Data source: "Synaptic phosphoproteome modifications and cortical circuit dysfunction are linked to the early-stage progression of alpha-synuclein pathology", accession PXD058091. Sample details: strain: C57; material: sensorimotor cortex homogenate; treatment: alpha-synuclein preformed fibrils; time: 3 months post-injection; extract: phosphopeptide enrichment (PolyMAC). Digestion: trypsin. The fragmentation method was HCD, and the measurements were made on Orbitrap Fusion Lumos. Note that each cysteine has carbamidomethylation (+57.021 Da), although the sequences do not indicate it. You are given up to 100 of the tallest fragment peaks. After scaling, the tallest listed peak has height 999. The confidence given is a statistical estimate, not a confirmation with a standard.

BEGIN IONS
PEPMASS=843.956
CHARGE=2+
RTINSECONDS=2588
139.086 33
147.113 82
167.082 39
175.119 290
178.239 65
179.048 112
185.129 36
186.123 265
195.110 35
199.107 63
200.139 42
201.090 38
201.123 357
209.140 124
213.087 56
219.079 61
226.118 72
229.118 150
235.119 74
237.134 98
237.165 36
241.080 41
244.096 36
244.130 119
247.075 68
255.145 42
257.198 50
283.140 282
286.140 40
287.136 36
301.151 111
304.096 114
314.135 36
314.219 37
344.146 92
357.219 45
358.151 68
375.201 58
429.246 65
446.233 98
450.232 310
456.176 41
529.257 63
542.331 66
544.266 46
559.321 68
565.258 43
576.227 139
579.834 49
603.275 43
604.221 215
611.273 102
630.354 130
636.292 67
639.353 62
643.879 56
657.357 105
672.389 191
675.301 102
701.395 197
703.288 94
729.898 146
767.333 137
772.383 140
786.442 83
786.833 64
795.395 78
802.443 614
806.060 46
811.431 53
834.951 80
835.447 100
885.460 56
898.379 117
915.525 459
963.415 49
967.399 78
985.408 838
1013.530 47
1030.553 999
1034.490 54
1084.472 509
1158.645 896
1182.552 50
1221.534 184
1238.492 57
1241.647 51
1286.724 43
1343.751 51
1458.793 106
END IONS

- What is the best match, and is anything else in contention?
  DIDGKKDITAALAAER (confidence 99%)

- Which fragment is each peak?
  175.12 -> y1+ | 185.13 -> internal-AL | 186.12 -> internal-GK | 201.12 -> a2+ | 229.12 -> b2+ | 244.13 -> internal-KD | 257.20 -> internal-KK | 286.14 -> internal-IDG | 287.14 -> y2-NH3+ | 301.15 -> internal-DGK | 314.22 -> internal-GKK | 344.15 -> b3+ | 375.20 -> y3+ | 429.25 -> internal-DGKK | 446.23 -> y4+ | 529.26 -> b5+ | 559.32 -> y5+ | 579.83 -> y11++ | 630.35 -> y6+ | 639.35 -> b6-H2O+ | 643.88 -> y12++ | 657.36 -> b6+ | 672.39 -> y13++ | 701.40 -> y7+ | 729.90 -> y14++ | 772.38 -> b7+ | 786.44 -> y15++ | 802.44 -> y8+ | 834.95 -> p-H2O++ | 835.45 -> p-NH3++ | 885.46 -> b8+ | 915.53 -> y9+ | 1013.53 -> y10-NH3+ | 1030.55 -> y10+ | 1158.65 -> y11+ | 1343.75 -> y13+ | 1458.79 -> y14+
Probable second peptide in the scan: DMGYHVSMMADSTSR/2 at m/z 844.35, with 247.08 -> b2+ | 304.10 -> b3+ | 450.23 -> y4+ | 565.26 -> y5+ | 604.22 -> b5+ | 636.29 -> y6+ | 703.29 -> b6+ | 767.33 -> y7+ | 898.38 -> y8+ | 985.41 -> y9+ | 1084.47 -> y10+ | 1221.53 -> y11+